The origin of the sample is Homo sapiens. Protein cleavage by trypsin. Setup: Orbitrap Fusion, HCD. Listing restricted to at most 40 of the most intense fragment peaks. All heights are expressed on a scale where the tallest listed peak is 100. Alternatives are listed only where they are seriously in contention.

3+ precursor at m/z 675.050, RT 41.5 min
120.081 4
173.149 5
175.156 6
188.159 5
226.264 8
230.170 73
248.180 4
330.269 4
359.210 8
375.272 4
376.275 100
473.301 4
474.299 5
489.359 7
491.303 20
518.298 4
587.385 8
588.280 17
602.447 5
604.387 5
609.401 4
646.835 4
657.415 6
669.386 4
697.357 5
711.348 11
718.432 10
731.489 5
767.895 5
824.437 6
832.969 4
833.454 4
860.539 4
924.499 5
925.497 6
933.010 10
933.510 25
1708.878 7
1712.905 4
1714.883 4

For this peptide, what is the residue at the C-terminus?
K = lysine.

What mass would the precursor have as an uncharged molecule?
It is 2022.128 Da, since (m/z − 1.00728) × 3 gives that value.

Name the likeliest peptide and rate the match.
(tmt)-ENDSMK(tmt)EELLK(tmt) (99%)

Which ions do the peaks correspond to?
tag ion (230.170), b1+ (359.210), y1+ (376.275), y2+ (489.359), b3+ (588.280), y3+ (602.447), y6++ (609.401), b7++ (646.835), prec-NH3+++ (669.386), b8++ (711.348), y8++ (718.432), y4+ (731.489), b9++ (767.895), b10++ (824.437), y10++ (832.969), y5+ (860.539)